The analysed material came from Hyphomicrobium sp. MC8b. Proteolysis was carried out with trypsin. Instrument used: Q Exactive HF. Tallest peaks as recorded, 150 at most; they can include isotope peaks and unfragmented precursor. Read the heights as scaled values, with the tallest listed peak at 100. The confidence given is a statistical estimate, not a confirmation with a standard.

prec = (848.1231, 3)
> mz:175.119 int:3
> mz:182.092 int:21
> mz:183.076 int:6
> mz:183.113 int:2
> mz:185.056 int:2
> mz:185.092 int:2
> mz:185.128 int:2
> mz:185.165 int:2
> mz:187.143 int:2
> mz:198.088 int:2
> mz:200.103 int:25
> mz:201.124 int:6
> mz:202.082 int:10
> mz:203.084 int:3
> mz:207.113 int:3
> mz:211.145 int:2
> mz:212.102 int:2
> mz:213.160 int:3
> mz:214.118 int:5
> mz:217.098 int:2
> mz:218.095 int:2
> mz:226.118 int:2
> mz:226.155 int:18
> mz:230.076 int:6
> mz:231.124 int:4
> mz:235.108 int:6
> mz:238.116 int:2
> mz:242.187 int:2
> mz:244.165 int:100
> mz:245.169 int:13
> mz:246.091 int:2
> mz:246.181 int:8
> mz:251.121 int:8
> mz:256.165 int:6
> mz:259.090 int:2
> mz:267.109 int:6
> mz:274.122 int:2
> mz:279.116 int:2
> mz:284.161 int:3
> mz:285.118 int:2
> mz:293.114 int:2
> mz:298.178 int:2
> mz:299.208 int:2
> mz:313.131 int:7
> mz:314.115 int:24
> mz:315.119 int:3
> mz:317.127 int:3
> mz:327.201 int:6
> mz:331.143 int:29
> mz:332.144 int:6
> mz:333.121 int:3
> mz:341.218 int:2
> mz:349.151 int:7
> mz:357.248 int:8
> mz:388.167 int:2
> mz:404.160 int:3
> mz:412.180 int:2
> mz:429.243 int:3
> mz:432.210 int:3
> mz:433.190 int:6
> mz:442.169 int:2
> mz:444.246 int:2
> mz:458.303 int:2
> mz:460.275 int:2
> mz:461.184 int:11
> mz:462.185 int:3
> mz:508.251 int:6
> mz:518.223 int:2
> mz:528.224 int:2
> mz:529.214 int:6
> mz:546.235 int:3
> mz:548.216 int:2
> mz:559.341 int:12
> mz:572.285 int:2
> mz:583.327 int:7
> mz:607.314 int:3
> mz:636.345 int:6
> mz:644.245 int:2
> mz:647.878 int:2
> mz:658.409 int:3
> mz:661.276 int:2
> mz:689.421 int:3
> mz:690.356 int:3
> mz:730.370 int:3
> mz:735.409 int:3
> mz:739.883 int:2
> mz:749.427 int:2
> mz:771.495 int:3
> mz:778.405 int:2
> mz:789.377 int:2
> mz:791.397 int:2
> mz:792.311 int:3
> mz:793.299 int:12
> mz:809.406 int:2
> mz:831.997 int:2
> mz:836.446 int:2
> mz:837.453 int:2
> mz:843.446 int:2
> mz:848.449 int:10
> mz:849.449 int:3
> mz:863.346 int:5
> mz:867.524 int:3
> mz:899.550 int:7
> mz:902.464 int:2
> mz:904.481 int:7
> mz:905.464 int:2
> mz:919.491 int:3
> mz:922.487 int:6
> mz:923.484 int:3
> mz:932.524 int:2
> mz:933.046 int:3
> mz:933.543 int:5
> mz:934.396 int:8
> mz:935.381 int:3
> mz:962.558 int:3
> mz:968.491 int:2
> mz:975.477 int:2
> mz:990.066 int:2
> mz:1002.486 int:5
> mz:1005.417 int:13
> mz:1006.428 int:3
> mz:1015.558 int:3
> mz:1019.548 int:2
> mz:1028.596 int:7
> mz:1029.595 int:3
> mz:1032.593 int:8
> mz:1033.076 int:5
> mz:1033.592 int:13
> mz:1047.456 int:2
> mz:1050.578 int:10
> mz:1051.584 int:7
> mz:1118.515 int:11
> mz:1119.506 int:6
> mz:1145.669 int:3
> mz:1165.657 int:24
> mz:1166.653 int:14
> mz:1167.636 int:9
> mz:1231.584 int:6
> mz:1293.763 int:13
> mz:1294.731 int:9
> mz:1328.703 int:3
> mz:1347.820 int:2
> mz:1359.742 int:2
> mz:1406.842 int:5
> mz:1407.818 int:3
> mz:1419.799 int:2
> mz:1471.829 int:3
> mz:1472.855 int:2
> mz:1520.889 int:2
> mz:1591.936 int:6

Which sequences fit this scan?
1. QAMFSNMAAALIKHEQIVTTLPK (prob. 0.99)

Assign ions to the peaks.
b2-H2O = 182.09 | b2-NH3 = 183.08 | int VT-H2O = 183.11 | int AL = 185.13 | int IV-CO = 185.17 | b2 = 200.10 | int VT = 201.12 | int SN = 202.08 | int AM = 203.08 | int FS-CO = 207.11 | int LP = 211.15 | int IV = 213.16 | int AAA = 214.12 | int FS-H2O = 217.10 | int NM-CO = 218.10 | y2-H2O = 226.16 | int FS = 235.11 | int IK = 242.19 | y2 = 244.17 | y2 isotope = 245.17 | int NM = 246.09 | int MF-CO = 251.12 | int AAL = 256.17 | int HE = 267.11 | int MAA = 274.12 | int MF = 279.12 | b3-H2O = 313.13 | b3-NH3 = 314.12 | b3-NH3 isotope = 315.12 | int NMA = 317.13 | int AAAL = 327.20 | b3 = 331.14 | b3 isotope = 332.14 | int SNM = 333.12 | int QIV = 341.22 | int FSN = 349.15 | y3 = 357.25 | int NMAA = 388.17 | int SNMA = 404.16 | y4 = 458.30 | b4-NH3 = 461.18 | b4-NH3 isotope = 462.19 | int HEQI = 508.25 | b5-NH3 = 548.22 | y5 = 559.34 | y10++ = 583.33 | y6 = 658.41 | b6-H2O = 661.28 | y7 = 771.50 | b7-H2O = 792.31 | b7-NH3 = 793.30 | b8-H2O = 863.35 | y8 = 899.55 | b9-H2O = 934.40 | b9-NH3 = 935.38 | b10-H2O = 1005.42 | b10-H2O isotope = 1006.43 | y9 = 1028.60 | y9 isotope = 1029.60 | y19++ = 1033.08 | b11-H2O = 1118.52 | y10 = 1165.66 | y10 isotope = 1166.65 | b12-H2O = 1231.58 | y11 = 1293.76 | y12 = 1406.84

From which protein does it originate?
Large ribosomal subunit protein bL17 (rplQ, A0A1I7NCM3, Hyphomicrobium facile), residues 18 to 40.

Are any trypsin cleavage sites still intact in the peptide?
After K13; 1 in total.

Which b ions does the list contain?
b2 and b3.